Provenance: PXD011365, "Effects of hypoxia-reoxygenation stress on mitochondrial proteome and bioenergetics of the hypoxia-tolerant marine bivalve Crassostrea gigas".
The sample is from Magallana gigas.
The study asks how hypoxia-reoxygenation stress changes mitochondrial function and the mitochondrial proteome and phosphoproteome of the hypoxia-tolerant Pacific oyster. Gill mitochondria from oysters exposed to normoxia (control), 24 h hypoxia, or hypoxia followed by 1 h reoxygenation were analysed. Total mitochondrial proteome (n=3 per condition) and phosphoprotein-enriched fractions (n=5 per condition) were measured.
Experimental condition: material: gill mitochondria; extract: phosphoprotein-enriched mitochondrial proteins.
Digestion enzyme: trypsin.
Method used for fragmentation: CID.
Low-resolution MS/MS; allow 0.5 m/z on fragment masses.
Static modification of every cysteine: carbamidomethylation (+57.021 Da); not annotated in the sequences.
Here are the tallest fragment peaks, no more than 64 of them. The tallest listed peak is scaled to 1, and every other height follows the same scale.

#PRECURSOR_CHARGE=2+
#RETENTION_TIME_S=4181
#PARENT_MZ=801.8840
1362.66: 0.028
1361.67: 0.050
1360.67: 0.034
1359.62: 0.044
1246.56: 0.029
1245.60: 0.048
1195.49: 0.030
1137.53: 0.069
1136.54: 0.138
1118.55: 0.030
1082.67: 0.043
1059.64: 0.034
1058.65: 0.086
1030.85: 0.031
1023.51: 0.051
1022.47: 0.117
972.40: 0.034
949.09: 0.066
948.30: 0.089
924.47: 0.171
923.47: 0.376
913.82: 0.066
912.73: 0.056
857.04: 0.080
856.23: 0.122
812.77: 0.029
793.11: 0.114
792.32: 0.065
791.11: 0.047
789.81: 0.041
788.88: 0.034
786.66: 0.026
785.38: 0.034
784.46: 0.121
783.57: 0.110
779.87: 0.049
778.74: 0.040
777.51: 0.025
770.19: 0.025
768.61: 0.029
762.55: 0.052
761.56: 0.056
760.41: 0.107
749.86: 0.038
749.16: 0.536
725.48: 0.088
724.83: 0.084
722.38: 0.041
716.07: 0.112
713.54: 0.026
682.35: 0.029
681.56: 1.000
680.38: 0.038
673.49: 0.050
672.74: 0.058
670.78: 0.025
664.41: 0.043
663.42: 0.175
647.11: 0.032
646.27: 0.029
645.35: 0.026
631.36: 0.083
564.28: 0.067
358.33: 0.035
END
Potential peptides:
1) GPSPQNVYECINPK (firm, 99%)
Modified residues: only the fixed ones
Calculated mass: 1601.7508 Da
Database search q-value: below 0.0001
Fragment ions: 681.56 y11 2+ | 923.47 y7 | 663.42 b7-NH3 | 924.47 y7 iso1 | 1136.54 y9 | 1022.47 y8 | 793.11 precursor-H2O 2+ | 716.07 y12-H2O 2+ | 760.41 y6 | 724.83 y12 2+ | 631.36 y5 | 1137.53 y9 iso1 | 564.28 b6-NH3 | 761.56 y6 iso1 | 1023.51 y8 iso1 | 1361.67 y11 | 1245.60 b11 | 1359.62 b12 | 664.41 b7-NH3 iso1 | 680.38 b7 | 358.33 y3 | 1360.67 b12 iso1 | 972.40 b9 | 1118.55 y9-H2O | 1362.66 y11 iso1